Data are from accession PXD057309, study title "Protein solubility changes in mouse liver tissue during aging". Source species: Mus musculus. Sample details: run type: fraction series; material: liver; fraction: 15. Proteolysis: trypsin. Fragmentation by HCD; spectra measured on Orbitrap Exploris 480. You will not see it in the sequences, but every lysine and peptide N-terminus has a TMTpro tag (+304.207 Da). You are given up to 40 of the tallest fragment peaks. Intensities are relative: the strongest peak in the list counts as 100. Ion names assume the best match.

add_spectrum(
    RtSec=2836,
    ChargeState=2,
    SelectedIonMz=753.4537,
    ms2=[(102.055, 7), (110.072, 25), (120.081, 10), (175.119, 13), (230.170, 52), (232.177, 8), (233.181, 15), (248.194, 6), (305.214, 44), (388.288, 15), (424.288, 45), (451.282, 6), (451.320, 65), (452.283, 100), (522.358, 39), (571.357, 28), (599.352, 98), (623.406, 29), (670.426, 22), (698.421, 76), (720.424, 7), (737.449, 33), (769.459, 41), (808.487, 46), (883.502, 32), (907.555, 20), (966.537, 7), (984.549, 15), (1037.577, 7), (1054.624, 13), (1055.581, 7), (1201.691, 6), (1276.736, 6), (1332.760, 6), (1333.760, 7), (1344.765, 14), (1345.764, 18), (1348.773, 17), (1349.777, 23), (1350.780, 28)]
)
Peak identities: y1 = 451.32; y2 = 522.36; y3 = 623.41; y4 = 737.45; y5 = 808.49; y6 = 907.56; y7 = 1054.62; b1 = 452.28; b2 = 599.35; b3 = 698.42; b4 = 769.46; b5 = 883.50; b6 = 984.55; b7 = 1055.58; y4-NH3 = 720.42; b6-H2O = 966.54; b7-H2O = 1037.58; a1 = 424.29; a2 = 571.36; a3 = 670.43; F immonium = 120.08; whole tag = 305.21
Candidate sequences:
- FFVANTAK 99%
Modified residues: only the fixed ones | Chemical formula: C59[13C]14H114N12[15N]4O17 | Theoretical neutral mass: 1504.8899 Da | Mass error: +2.0 ppm | Share of listed intensity explained: 74% | Cleavages seen: 7 of 7